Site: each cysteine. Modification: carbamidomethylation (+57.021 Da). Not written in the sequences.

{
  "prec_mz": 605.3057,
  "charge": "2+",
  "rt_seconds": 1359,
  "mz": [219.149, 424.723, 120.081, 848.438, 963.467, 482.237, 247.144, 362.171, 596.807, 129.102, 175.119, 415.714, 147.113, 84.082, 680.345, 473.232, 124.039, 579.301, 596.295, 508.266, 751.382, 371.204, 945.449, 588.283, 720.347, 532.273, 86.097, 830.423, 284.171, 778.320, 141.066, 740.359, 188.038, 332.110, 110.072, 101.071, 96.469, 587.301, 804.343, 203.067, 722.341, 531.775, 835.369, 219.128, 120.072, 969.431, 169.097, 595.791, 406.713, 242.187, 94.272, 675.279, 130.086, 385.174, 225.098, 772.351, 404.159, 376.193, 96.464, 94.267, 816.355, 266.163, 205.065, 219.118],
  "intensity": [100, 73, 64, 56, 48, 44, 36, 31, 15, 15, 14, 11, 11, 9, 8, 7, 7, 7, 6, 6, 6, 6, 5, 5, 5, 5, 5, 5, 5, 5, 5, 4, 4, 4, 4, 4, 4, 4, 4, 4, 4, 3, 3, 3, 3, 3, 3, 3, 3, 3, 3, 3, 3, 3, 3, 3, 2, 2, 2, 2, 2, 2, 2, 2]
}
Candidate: FVDPATAHSHK
ID confidence: 99%
Mods: none
Formula: C54H80N16O16
Precursor mass error: +2.5 ppm
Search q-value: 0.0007
Measured neutral mass: 1208.597 Da
Marked peaks: 84.082 immonium K-NH3; 110.072 immonium H; 120.081 immonium F; 129.102 y1-H2O; 130.086 y1-NH3; 147.113 y1; 169.097 int. PA; 219.149 a2; 225.098 int. HS; 247.144 b2; 266.163 y2-H2O; 284.171 y2; 362.171 b3; 371.204 y3; 376.193 y7^2+; 385.174 int. DPAT; 415.714 y8-H2O^2+; 424.723 y8^2+; 473.232 y9-H2O^2+; 482.237 y9^2+; 508.266 y4; 531.775 y10^2+; 579.301 y5; 596.295 p-H2O^2+; 680.345 y6; 751.382 y7; 830.423 y8-H2O; 848.438 y8; 945.449 y9-H2O; 963.467 y9

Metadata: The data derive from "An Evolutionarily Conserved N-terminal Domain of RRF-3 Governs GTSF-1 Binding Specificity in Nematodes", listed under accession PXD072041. Organisms in this study: Caenorhabditis briggsae and Pristionchus pacificus. The study tests whether the nematode GTSF-1 binds the RNA-dependent RNA polymerase RRF-3, rather than PIWI, across nematode species, and maps the binding domain. Immunoprecipitation with mass spectrometry of GTSF-1 from gravid adult lysates of C. briggsae and P. pacificus was compared with rabbit IgG control pull-downs or gtsf-1 deletion animals, with 4 biological replicates. Gravid adult lysate immunoprecipitation; short SDS-PAGE run, in-gel trypsin digestion, StageTip desalting; nano-LC C18 94 min gradient on Q Exactive Plus, top 10 data-dependent acquisition, label-free quantification with MaxQuant. Sample details: material: whole animals (gravid adults); genotype: wild type; treatment: IgG control (rabbit IgG); time: adult; extract: immunoprecipitation. Proteins were proteolysed with trypsin. Acquired on Q Exactive Plus with HCD.